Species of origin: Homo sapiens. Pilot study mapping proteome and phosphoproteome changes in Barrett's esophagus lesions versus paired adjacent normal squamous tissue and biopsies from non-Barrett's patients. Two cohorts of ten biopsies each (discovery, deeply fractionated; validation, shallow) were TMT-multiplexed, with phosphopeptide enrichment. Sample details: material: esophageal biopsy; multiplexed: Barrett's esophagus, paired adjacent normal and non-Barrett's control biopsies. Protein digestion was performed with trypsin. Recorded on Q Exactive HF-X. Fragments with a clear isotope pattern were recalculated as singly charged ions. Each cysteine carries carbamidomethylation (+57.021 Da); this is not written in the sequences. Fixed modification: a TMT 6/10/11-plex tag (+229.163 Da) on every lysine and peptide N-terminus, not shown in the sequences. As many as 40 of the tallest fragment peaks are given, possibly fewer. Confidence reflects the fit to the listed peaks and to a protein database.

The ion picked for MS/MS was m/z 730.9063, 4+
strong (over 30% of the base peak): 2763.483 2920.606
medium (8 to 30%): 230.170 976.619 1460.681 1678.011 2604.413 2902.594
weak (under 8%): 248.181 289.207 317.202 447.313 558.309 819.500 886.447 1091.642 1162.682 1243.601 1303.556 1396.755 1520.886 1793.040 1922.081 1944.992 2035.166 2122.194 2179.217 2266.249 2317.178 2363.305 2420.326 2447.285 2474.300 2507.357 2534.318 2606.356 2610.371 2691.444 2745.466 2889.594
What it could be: {"SPSGPSGSLEN[+0.9840]GTKADGKDAK": 0.99}
Modifications: deamidation on N11
Formula: C113[13C]16H214N28[15N]4O43
Theoretical neutral mass: 2919.5961 Da
Mass error: +0.0 ppm
Matched intensity: 70%
Backbone bonds with an ion: 15 of 20
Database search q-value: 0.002
Protein's organism: Homo sapiens
Order not shown by the fragments: G12-K14, G17-D19, A20-K21
Ions assigned: y2 = 447.313, y5 = 976.619, y6 = 1091.642, y7 = 1162.682, y10 = 1678.011, y11 = 1793.040, y12 = 1922.081, y13 = 2035.166, y14 = 2122.194, y15 = 2179.217, y16 = 2266.249, y17 = 2363.305, y18 = 2420.326, y19 = 2507.357, y20 = 2604.413, b1 = 317.202, b4 = 558.309, b8 = 886.447, b11 = 1243.601, b16 = 1944.992, b19 = 2474.300, a1 = 289.207, p = 2920.606, cleaved tag = 230.170